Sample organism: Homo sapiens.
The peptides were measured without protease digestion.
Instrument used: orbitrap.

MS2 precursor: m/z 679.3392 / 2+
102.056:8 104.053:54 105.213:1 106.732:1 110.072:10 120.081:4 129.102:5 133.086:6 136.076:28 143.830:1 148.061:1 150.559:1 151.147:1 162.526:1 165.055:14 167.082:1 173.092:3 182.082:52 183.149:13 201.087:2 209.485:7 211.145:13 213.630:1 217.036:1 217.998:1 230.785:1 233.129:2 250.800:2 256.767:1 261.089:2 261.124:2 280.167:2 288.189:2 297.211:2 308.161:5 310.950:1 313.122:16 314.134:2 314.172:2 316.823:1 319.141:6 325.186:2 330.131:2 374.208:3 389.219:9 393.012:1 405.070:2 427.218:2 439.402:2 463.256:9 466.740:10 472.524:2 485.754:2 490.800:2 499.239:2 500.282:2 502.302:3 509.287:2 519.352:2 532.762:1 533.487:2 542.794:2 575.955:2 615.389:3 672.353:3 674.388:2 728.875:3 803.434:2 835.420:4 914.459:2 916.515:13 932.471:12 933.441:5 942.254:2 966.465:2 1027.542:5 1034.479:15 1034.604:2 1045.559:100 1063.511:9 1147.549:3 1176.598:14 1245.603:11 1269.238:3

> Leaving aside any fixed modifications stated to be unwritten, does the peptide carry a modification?
No modification to report.

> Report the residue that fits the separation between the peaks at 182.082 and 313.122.
Delta = 131.040; match: methionine (M) (residue mass 131.040).

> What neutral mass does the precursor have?
That works out to 1356.664 Da: (m/z − 1.00728) × 2.

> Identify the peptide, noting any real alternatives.
LPYKITAEEMY
Reliability: confident

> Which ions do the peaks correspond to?
182.082 = y(1) | 313.122 = y(2) | 211.145 = b(2) | 374.208 = b(3) | 502.302 = b(4) | 615.389 = b(5) | 916.515 = b(8) | 1045.559 = b(9) | 1176.598 = b(10) | 966.465 = y(8)-H2O | 1027.542 = b(9)-H2O | 183.149 = a(2) | 173.092 = int TA | 201.087 = int AE | 233.129 = int PY-CO | 261.089 = int EM | 261.124 = int PY | 330.131 = int AEE | 389.219 = int PYK | 674.388 = int PYKITA | 102.056 = imm E | 104.053 = imm M | 136.076 = imm Y